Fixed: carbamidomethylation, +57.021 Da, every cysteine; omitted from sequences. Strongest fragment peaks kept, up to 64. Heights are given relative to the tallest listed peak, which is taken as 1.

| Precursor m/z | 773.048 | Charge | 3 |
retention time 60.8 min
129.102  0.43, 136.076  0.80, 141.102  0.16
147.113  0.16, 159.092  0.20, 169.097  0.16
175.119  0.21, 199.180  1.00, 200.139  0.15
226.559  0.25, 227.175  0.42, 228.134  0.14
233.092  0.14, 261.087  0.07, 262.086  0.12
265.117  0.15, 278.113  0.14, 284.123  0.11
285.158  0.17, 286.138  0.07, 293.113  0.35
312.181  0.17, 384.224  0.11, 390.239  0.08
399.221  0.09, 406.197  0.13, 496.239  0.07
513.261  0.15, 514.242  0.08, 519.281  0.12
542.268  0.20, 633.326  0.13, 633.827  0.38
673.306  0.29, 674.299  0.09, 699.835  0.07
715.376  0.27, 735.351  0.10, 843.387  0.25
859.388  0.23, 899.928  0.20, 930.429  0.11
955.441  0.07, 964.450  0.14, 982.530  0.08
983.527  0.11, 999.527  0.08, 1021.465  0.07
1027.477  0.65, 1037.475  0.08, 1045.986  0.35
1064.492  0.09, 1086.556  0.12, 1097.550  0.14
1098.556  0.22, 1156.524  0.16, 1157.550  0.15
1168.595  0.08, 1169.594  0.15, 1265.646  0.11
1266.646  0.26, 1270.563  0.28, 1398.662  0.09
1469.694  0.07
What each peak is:
136.08  imm Y
141.10  int(PA-CO)
159.09  imm W
169.10  int(PA)
175.12  y1
199.18  a2
200.14  int(AK)
227.18  b2
265.12  int(YE-CO)
293.11  int(YE)
312.18  y2
390.24  b3
406.20  int(IYE)
514.24  y8^2+
519.28  b4
542.27  y4
673.31  y5
699.84  y11^2+
735.35  y12^2+
843.39  y14^2+
859.39  y6
899.93  y15^2+
930.43  y7
955.44  y16-H2O^2+
964.45  y16^2+
1027.48  y8
1037.48  y17-NH3^2+
1045.99  y17^2+
1156.52  y9
1270.56  y10
1398.66  y11
1469.69  y12
Peptide call: LIYEISEAKNEPAWMTEHR - firm, 99%
Elemental formula: C103H157N27O32S | Calculated mass: 2316.1209 Da | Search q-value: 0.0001 | Protein: Iron-regulated ABC transporter membrane component SufB (Ferpe_1682, H9UDZ7) | Residues: 37-55 | Neutral mass: 2316.122 Da | Residues the ladder does not order: S6-E7, T16-E17

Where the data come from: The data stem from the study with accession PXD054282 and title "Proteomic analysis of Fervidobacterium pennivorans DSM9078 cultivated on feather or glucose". The sample comes from Fervidobacterium pennivorans DSM 9078. Recorded for this sample: strain: DSM 9078; genome: CP003260. Protein cleavage by trypsin. Instrument of acquisition: Orbitrap Exploris 480.